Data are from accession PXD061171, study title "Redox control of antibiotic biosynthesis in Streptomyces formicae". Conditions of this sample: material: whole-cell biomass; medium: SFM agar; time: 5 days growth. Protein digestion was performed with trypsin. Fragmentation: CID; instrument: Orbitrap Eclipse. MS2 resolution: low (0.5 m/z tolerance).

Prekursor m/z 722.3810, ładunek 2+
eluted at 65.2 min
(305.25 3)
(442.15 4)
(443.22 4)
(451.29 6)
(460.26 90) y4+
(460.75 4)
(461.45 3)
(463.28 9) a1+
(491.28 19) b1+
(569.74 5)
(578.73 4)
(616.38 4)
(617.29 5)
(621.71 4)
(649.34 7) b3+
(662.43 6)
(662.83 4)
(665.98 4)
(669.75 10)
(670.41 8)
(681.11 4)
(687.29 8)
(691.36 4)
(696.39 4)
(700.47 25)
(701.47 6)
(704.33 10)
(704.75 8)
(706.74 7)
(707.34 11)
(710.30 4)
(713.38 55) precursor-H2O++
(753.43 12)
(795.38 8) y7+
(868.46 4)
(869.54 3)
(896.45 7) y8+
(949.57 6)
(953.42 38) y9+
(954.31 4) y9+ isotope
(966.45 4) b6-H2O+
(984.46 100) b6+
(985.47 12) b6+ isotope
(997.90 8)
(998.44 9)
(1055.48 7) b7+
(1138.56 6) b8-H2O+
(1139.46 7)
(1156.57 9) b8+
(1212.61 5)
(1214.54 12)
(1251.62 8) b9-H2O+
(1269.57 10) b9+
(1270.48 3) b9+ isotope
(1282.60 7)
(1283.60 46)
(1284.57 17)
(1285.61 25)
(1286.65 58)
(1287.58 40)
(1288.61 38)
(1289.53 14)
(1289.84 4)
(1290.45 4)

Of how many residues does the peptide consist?
10 residues in total.

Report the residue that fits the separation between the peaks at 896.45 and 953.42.
For a gap of 56.97, the match is glycine (G), with residue mass 57.02.

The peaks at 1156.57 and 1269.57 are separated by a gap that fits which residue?
A difference of 113.00 is observed; it matches leucine or isoleucine (L/I), residue mass 113.08.

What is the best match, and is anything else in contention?
[+304.2071]-WGTGYDATIR
Conf.: 0.99